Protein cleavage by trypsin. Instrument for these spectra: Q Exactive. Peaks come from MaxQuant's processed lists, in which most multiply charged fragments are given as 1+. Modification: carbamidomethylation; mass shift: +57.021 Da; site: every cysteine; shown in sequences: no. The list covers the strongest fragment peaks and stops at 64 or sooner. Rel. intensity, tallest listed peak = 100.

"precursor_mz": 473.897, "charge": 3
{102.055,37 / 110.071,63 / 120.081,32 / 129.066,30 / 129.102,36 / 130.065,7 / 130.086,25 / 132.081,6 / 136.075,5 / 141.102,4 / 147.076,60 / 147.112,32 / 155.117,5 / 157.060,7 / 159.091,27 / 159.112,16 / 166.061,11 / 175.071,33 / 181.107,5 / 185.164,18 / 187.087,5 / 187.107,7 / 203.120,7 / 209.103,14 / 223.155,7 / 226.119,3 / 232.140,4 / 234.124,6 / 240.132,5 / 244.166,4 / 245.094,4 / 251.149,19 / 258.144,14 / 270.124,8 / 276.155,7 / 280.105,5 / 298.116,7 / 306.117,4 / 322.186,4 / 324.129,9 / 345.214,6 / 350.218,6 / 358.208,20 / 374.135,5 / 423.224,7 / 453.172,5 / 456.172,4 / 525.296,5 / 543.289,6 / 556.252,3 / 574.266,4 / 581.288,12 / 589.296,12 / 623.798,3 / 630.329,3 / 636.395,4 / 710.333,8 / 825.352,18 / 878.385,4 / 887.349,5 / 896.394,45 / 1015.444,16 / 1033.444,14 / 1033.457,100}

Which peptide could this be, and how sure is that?
1. SSVIHADEGTFEK | almost certain, 99%

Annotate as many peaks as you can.
1033.46 y9 | 110.07 immonium H | 147.08 a2 | 896.39 b9 | 102.06 immonium E | 129.10 y1-H2O | 175.07 b2 | 147.11 y1 | 120.08 immonium F | 130.09 y1-NH3 | 251.15 int. IH | 825.35 y7 | 159.11 int. SV-CO | 1015.44 y9-H2O | 209.10 int. HA | 258.14 y2-H2O | 581.29 y5 | 324.13 int. HAD | 710.33 b7 | 276.16 y2 | 157.06 b2-H2O | 223.16 int. IH-CO | 187.11 int. SV | 423.22 y3 | 350.22 int. VIH | 453.17 int. HADE | 181.11 int. HA-CO | 878.39 b9-H2O | 322.19 int. IHA